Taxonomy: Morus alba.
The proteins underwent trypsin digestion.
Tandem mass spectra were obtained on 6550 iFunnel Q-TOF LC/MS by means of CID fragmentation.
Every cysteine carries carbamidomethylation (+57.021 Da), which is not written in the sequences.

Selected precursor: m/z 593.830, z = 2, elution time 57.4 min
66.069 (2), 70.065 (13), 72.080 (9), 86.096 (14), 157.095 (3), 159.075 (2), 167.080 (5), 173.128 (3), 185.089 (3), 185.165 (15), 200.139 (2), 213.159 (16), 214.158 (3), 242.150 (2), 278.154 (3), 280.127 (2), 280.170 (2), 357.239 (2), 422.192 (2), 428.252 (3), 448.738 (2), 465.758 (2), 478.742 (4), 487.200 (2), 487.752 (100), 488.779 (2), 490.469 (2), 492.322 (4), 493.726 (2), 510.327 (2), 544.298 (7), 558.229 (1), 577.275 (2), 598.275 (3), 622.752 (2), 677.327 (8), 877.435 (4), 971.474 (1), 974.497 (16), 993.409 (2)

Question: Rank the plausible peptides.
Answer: VLPSIGNEVMK
Posterior probability: 99%
Runners-up: n/a

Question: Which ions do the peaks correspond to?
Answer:
| m/z | ion |
|---|---|
| 70.065 | imm(P) |
| 72.080 | imm(V) |
| 86.096 | imm(L/I) |
| 185.165 | a2+ |
| 213.159 | b2+ |
| 278.154 | y2+ |
| 478.742 | y9-H2O++ |
| 487.752 | y9++ |
| 492.322 | b5-H2O+ |
| 510.327 | b5+ |
| 544.298 | y10++ |
| 677.327 | y6+ |
| 877.435 | y8+ |
| 974.497 | y9+ |

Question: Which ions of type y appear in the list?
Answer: y2, y6, y8, y9 and y10.

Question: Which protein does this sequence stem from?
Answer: Prohibitin (L484_017655, W9S8G3, Morus notabilis), residues 123 to 133.